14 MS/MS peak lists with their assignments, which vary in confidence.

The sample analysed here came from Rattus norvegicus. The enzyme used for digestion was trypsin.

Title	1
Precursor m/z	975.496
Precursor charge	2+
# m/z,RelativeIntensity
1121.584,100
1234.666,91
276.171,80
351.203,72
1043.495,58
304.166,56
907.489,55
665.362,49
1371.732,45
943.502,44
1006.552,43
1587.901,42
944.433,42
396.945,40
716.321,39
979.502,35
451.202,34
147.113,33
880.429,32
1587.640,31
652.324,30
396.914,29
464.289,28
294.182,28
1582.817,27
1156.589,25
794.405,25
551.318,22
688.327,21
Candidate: [+57.0215]-VFM[+15.9949]QHIDVLENSLGFK (fair, 75%)
Precursor neutral mass: 1948.977 Da
Ions assigned: y1 (147.113), a2 (276.171), y2 (294.182), b2 (304.166), y3 (351.203), b3 (451.202), y4 (464.289), y5 (551.318), b5-CH4SO (652.324), y6 (665.362), a5 (688.327), b5 (716.321), y7 (794.405), b7-CH4SO (880.429), y8 (907.489), b7 (944.433), b8-CH4SO (979.502), y9 (1006.552), b8 (1043.495), y10 (1121.584), b9 (1156.589), y11 (1234.666), y12 (1371.732), y14-CH4SO (1582.817)

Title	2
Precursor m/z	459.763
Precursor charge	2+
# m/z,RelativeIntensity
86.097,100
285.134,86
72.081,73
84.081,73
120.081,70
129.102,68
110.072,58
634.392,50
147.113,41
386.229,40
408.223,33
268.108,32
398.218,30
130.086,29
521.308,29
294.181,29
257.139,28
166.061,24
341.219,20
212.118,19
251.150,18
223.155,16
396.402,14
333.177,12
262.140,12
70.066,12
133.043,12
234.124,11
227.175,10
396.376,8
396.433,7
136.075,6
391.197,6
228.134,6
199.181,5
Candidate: FHLINFK (firm, 99%)
Precursor neutral mass: 917.511 Da | Cleavage: one end was not made by the enzyme
Ions assigned: K-NH3 immonium (84.081), L/I immonium (86.097), H immonium (110.072), F immonium (120.081), y1-H2O (129.102), y1-NH3 (130.086), y1 (147.113), internal LI-CO (199.181), internal HL-CO (223.155), internal LI (227.175), internal IN (228.134), internal HL (251.150), a2 (257.139), b2 (285.134), y2 (294.181), internal LIN (341.219), y6^2+ (386.229), y3-NH3 (391.197), b3 (398.218), y3 (408.223), y4 (521.308), y5 (634.392)

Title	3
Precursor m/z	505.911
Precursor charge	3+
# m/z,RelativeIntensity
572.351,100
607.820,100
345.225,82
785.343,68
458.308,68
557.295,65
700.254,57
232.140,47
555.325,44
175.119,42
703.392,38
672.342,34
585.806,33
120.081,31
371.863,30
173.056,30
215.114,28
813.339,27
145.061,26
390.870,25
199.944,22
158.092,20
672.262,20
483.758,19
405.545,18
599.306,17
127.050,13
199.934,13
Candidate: not identified
Precursor neutral mass: 1514.711 Da

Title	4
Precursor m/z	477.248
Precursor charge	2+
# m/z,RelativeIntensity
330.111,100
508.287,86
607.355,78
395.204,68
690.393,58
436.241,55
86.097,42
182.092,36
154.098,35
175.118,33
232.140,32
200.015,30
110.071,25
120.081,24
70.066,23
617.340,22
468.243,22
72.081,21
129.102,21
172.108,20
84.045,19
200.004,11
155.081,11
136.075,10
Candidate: QAM[+15.9949]VLYGR (firm, 99%)
Precursor neutral mass: 952.481 Da | Cleavage: one end was not made by the enzyme
Ions assigned: V immonium (72.081), Q-NH3 immonium (84.045), L/I immonium (86.097), Y immonium (136.075), a2 (172.108), y1 (175.118), b2-H2O (182.092), y2 (232.140), b3-NH3 (330.111), y3 (395.204), p-H2O^2+ (468.243), y4 (508.287), y5 (607.355), y6-CH4SO (690.393)

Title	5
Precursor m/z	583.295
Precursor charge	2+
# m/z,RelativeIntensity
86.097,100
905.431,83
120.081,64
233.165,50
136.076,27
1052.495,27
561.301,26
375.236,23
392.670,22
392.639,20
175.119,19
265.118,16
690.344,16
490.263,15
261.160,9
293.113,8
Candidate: IFSQQ[+0.9840]ADLSR (good, 95%)
Precursor neutral mass: 1164.575 Da
Ions assigned: L/I immonium (86.097), F immonium (120.081), y1 (175.119), a2 (233.165), b2 (261.160), y3 (375.236), y4 (490.263), y5 (561.301), y6 (690.344), y8 (905.431), y9 (1052.495)

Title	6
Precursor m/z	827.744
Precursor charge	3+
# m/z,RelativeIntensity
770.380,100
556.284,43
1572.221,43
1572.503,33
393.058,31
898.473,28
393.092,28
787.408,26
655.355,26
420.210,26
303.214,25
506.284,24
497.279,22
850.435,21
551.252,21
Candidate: RGNLDVDKLN[+0.9840]GDWFSIVMASDK (good, 85%)
Precursor neutral mass: 2480.210 Da
Ions assigned: y4 (420.210), b9-H2O^2+ (497.279), b9^2+ (506.284), y5 (551.252), b5 (556.284), b6 (655.355), b7 (770.380), y8 (850.435), b8 (898.473)

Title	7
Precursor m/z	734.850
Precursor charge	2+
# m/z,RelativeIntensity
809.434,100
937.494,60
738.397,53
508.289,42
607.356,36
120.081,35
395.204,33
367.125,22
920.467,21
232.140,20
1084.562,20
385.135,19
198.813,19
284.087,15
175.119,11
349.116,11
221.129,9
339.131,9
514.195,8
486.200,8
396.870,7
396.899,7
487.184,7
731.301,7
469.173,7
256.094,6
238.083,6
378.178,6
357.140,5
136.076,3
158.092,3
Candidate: N[-17.0265]GETFQAMVLYGR (fair, 70%)
Precursor neutral mass: 1467.685 Da
Ions assigned: F immonium (120.081), Y immonium (136.076), y1-NH3 (158.092), y1 (175.119), y2 (232.140), a3 (256.094), b3 (284.087), a4 (357.140), b4-H2O (367.125), y3-NH3 (378.178), b4 (385.135), y3 (395.204), y4 (508.289), b5-H2O (514.195), y5 (607.356), b7 (731.301), y6 (738.397), y7 (809.434), y8-NH3 (920.467), y8 (937.494), y9 (1084.562)

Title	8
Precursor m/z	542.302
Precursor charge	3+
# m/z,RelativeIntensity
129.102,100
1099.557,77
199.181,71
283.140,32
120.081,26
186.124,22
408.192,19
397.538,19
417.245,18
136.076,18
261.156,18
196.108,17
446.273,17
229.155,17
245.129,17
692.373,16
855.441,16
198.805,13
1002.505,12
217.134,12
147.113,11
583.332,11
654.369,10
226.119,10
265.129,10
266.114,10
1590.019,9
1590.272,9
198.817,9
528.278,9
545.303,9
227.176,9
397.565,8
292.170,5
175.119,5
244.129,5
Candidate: LINGKPFYFQGVNK (firm, 99%)
Precursor neutral mass: 1623.884 Da | Cleavage: one end was not made by the enzyme
Ions assigned: F immonium (120.081), y1-H2O (129.102), Y immonium (136.076), y1 (147.113), internal GK (186.124), a2 (199.181), internal PF-CO (217.134), b2 (227.176), y2-NH3 (244.129), internal PF (245.129), y2 (261.156), internal PFY (408.192), y4 (417.245), y5-NH3 (528.278), y5 (545.303), y6 (692.373), y7 (855.441), y8 (1002.505), y9 (1099.557)

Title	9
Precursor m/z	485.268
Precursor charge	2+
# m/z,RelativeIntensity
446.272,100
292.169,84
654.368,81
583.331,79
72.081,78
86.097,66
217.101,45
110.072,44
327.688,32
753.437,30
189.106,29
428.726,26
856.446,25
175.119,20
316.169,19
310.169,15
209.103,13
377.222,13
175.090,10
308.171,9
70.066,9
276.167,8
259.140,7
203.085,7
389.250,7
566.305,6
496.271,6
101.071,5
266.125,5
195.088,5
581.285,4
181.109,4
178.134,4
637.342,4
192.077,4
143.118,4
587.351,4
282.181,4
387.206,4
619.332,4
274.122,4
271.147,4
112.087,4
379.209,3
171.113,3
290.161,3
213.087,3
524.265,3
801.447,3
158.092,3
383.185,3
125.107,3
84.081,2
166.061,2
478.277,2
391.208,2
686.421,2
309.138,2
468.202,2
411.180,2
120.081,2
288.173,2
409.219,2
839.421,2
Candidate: LCVAHGITR (firm, 99%)
Precursor neutral mass: 968.521 Da
Ions assigned: V immonium (72.081), L/I immonium (86.097), H immonium (110.072), R-NH3 immonium (112.087), internal VA-CO (143.118), y1-NH3 (158.092), internal VA (171.113), internal CV-CO (175.090), y1 (175.119), internal AH-CO (181.109), a2 (189.106), internal HG (195.088), internal CV (203.085), internal AH (209.103), b2 (217.101), y2-NH3 (259.140), internal AHG (266.125), internal CVA (274.122), y2 (276.167), a3 (288.173), y5^2+ (292.169), internal VAH (308.171), b3 (316.169), y6^2+ (327.688), y7^2+ (377.222), internal AHGI (379.209), b4 (387.206), y3 (389.250), internal HGIT (409.219), internal CVAH (411.180), y8^2+ (428.726), y4 (446.272), a5 (496.271), b5 (524.265), y5-NH3 (566.305), b6 (581.285), y5 (583.331), y6-NH3 (637.342), y6 (654.368), y7 (753.437), y8-NH3 (839.421), y8 (856.446)

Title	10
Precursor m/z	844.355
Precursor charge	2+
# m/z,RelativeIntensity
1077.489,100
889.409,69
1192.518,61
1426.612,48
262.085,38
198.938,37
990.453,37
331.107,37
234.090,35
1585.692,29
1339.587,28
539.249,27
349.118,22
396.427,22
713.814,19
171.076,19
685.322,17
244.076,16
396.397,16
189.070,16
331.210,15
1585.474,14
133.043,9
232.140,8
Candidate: C[+57.0215]TSFDSTGFC[+57.0215]H[+57.0215]VGR (good, 90%)
Precursor neutral mass: 1686.695 Da
Ions assigned: a1 (133.043), y2 (232.140), a2 (234.090), b2-H2O (244.076), b2 (262.085), b3-H2O (331.107), y3 (331.210), b3 (349.118), y9^2+ (539.249), y5 (685.322), y12^2+ (713.814), y7 (889.409), y8 (990.453), y9 (1077.489), y10 (1192.518), y11 (1339.587), y12 (1426.612)

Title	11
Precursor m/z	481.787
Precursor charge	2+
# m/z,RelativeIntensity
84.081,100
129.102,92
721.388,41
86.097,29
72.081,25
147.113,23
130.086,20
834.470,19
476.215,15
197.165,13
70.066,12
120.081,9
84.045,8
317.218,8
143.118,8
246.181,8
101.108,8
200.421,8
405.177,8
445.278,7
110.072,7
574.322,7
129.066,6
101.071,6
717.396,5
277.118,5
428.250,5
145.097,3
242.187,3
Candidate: KIFQ[+0.9840]QAVK (good, 95%)
Precursor neutral mass: 961.559 Da
Ions assigned: V immonium (72.081), Q-NH3 immonium (84.045), K-NH3 immonium (84.081), L/I immonium (86.097), Q immonium (101.071), a1 (101.108), F immonium (120.081), y1-H2O (129.102), y1-NH3 (130.086), y1 (147.113), b2 (242.187), y2 (246.181), internal FQ[+0.9840] (277.118), y3 (317.218), internal FQ[+0.9840]Q (405.177), y4-NH3 (428.250), y4 (445.278), internal FQ[+0.9840]QA (476.215), y5 (574.322), b6 (717.396), y6 (721.388), y7 (834.470)

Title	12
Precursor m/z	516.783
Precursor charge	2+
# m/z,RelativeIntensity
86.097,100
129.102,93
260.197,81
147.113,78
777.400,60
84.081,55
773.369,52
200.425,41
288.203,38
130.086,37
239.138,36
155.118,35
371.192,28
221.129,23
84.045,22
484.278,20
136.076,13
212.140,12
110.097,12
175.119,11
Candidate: [+26.0157]-TKDLSSDIK (good, 90%)
Precursor neutral mass: 1031.551 Da
Ions assigned: K-NH3 immonium (84.081), L/I immonium (86.097), y1-H2O (129.102), y1-NH3 (130.086), y1 (147.113), b2-NH3 (239.138), y2 (260.197), b3 (371.192), b4 (484.278), b7 (773.369), y7 (777.400)

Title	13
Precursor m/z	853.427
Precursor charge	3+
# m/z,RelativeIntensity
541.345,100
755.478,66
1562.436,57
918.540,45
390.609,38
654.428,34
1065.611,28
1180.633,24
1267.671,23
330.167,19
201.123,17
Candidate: SLEVTM[+15.9949]TTPESVSDFYTLPVGIR (good, 90%)
Precursor neutral mass: 2557.259 Da | Cleavage: one end was not made by the enzyme
Ions assigned: b2 (201.123), b3 (330.167), y5 (541.345), y6 (654.428), y7 (755.478), y8 (918.540), y9 (1065.611), y10 (1180.633), y11 (1267.671)

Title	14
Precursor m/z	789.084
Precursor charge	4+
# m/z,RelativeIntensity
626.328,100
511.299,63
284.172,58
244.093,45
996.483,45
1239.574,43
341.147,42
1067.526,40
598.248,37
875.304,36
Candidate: ANEDDENSPQDQEALEEGDANQQN[+0.9840]GGIHK (good, 85%)
Precursor neutral mass: 3152.307 Da
Ions assigned: internal NE (244.093), y2 (284.172), internal PQD (341.147), y5 (511.299), internal PQDQE (598.248), y6 (626.328), b8 (875.304), y9 (996.483), y10 (1067.526), y12 (1239.574)